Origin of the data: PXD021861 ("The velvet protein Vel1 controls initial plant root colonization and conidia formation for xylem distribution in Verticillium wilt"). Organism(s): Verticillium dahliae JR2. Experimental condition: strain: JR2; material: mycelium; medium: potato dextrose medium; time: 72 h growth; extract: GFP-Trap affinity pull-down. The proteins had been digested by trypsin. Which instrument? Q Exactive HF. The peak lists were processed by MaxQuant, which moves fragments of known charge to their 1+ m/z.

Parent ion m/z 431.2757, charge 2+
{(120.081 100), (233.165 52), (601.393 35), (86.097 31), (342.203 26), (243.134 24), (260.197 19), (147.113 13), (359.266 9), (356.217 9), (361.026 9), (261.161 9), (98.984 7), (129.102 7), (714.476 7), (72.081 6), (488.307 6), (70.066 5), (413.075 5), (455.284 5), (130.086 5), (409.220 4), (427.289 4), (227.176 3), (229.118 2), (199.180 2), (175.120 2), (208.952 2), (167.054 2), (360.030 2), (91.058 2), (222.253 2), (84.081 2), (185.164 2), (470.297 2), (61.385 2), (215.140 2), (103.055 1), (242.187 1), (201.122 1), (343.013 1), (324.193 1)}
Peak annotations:
- 147.113: y1 +K
- 260.197: y2 +I
- 359.266: y3 +V
- 488.307: y4 +E
- 601.393: y5 +L
- 714.476: y6 +L
- 261.161: b2 +FL
- 129.102: y1-H2O
- 130.086: y1-NH3
- 242.187: y2-H2O
- 470.297: y4-H2O
- 233.165: a2
- 199.180: int(LL-CO)
- 201.122: int(EV-CO)
- 215.140: int(LE-CO)
- 227.176: int(LL)
- 229.118: int(EV)
- 243.134: int(LE)
- 324.193: int(LEV-H2O)
- 342.203: int(LEV)
- 356.217: int(LLE)
- 455.284: int(LLEV)
- 72.081: imm V
- 84.081: imm K-NH3
- 86.097: imm L/I
- 120.081: imm F
Match: FLLEVIK
Certainty: 0.99
Not ruled out: nothing close
PTMs: none | Precursor error: -0.3 ppm | Matched intensity: 88% | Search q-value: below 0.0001 | Stretches of unproven order: none